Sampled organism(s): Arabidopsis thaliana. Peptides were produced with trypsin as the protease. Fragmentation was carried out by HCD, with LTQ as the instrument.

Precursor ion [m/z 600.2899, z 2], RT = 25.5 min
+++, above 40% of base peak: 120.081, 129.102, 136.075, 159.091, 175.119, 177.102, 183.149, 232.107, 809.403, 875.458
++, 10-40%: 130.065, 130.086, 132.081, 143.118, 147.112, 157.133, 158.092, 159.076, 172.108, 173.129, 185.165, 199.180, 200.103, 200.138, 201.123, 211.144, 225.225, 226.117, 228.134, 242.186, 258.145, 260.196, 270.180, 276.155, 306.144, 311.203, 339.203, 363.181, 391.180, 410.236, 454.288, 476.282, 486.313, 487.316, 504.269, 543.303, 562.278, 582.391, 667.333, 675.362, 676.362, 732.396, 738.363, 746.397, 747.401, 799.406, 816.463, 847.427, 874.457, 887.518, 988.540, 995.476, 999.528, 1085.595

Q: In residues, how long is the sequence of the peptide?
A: 9 residues in total.

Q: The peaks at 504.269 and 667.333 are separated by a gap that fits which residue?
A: gap=163.064; residue=tyrosine (Y); residue mass=163.063

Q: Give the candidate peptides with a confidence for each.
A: [Carbamidomethyl]-FWAAYIDEK - 0.85; else none of these - 0.15

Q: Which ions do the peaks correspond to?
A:
ion	m/z
a1	177.102
imm. F	120.081
imm. Y	136.075
y1-H2O	129.102
b6	809.403
imm. W	159.091
a2	363.181
b2	391.180
y1	147.112
y2-H2O	258.145
y2	276.155
y6	738.363
y1-NH3	130.086
int(AAY)	306.144
y4	504.269
y5	667.333
y8	995.476

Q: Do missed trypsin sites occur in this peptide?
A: None were missed.

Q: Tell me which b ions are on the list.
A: b2 and b6.

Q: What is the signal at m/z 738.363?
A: What appears at m/z 738.363 is y6, namely the last 6 residues (AYIDEK), charge 1+.